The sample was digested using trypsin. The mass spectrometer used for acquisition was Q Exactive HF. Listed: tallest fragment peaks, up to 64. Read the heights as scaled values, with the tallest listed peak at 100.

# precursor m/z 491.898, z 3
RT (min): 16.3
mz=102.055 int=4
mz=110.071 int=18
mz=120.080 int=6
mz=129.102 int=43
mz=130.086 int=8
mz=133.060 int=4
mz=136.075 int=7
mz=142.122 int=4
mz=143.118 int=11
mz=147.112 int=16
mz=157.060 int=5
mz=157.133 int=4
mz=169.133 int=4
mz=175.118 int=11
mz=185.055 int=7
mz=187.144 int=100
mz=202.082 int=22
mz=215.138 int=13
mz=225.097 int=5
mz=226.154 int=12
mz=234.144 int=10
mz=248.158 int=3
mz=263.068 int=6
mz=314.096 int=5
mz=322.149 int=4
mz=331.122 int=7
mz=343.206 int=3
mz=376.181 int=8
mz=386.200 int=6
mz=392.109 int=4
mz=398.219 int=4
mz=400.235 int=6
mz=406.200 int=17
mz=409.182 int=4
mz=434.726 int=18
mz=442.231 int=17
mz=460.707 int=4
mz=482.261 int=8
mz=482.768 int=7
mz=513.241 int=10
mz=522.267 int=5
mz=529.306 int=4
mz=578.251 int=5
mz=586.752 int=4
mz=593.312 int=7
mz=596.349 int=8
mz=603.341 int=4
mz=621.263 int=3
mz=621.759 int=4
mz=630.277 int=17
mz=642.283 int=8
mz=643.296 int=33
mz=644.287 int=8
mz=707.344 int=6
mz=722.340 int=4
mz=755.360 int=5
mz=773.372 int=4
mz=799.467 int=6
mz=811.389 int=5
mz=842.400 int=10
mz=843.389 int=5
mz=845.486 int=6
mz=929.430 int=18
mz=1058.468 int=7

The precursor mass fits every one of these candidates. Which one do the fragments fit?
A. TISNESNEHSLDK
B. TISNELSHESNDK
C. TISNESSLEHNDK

Answer: C

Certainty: confident, 99%
Fragment annotation: E immonium 102.06 | H immonium 110.07 | y1-H2O 129.10 | y1-NH3 130.09 | y1 147.11 | a2 187.14 | b2 215.14 | int(SNE) 331.12 | y3 376.18 | y4 513.24 | y10-NH3++ 578.25 | y11-NH3++ 621.76 | y11++ 630.28 | y5 642.28 | y6 755.36 | y7 842.40 | y8 929.43 | y9 1058.47